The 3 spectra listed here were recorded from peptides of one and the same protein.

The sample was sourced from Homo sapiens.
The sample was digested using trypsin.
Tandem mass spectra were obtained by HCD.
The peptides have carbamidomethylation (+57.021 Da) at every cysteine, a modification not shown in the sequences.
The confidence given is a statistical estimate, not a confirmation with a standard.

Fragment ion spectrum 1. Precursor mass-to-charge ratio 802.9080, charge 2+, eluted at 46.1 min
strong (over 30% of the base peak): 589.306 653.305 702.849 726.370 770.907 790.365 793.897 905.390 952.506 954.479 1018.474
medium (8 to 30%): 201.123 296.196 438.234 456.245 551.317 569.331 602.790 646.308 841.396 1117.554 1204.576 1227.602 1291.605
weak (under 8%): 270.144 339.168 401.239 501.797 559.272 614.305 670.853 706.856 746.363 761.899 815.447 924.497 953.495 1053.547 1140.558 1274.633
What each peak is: 770.907 prec-CH4SO^2; 653.305 y5; 790.365 y6; 1018.474 y8; 589.306 y5-CH4SO; 952.506 b9; 954.479 y8-CH4SO; 726.370 y6-CH4SO; 905.390 y7; 702.849 y12^2; 793.897 prec-H2O^2; 841.396 y7-CH4SO; 646.308 y11^2; 296.196 b3-H2O; 201.123 b2; 1291.605 y11; 1204.576 y10; 602.790 y10^2; 569.331 b6-H2O; 1227.602 y11-CH4SO; 559.272 y9^2; 746.363 y13^2; 1053.547 y9-CH4SO; 670.853 y12-CH4SO^2; 815.447 b8; 614.305 y11-CH4SO^2; 401.239 b4
Match: LSLSSVLDHPFM(+15.99)SR
Match probability: 99%

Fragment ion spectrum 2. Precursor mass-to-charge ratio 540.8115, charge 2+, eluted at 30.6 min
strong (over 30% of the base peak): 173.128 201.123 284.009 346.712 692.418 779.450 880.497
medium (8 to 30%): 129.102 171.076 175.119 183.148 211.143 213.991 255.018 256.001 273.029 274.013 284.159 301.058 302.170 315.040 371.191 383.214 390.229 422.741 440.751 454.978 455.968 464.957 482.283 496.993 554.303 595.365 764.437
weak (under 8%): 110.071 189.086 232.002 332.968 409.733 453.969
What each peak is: 692.418 y6; 173.128 a2; 880.497 y8; 346.712 y6^2; 201.123 b2; 779.450 y7; 383.214 y3; 482.283 y4; 175.119 y1; 371.191 b4-H2O; 440.751 y8^2; 595.365 y5; 302.170 b3; 171.076 internal TS-H2O; 284.159 b3-H2O; 211.143 internal PL; 183.148 internal PL-CO; 390.229 y7^2; 110.071 imm H; 189.086 internal TS
Match: SITSPLVAHR
Match probability: 99%

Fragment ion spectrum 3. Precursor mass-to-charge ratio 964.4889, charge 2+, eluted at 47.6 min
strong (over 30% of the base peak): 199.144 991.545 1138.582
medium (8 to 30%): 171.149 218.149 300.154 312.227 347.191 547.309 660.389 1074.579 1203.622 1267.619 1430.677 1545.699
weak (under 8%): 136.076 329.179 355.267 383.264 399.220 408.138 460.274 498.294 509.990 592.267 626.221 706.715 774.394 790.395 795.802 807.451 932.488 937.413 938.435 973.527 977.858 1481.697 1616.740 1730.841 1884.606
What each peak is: 991.545 y9; 199.144 b2; 1138.582 y10; 1267.619 y11; 312.227 b3; 171.149 a2; 547.309 y5; 300.154 internal LAD; 1430.677 y12; 218.149 y2; 660.389 y6; 1545.699 y13; 1203.622 y11-CH4SO; 347.191 y3; 1074.579 y10-CH4SO; 498.294 b5; 329.179 y3-H2O; 408.138 internal DYE; 1616.740 y14; 383.264 b4; 460.274 y4; 790.395 b7; 932.488 prec-CH4SO^2; 136.076 imm Y; 807.451 y7; 355.267 a4; 973.527 y9-H2O; 399.220 internal VLAD
Match: VVLADYEM(+15.99)PSFLSIEAK
Match probability: 99%

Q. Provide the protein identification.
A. Serine/threonine-protein kinase PLK4 (PLK4, O00444).

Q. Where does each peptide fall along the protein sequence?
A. VVLADYEMPSFLSIEAK (223-239), LSLSSVLDHPFMSR (254-267), SITSPLVAHR (589-598).

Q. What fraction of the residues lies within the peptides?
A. They cover 4% of the protein, 41 of its 970 residues.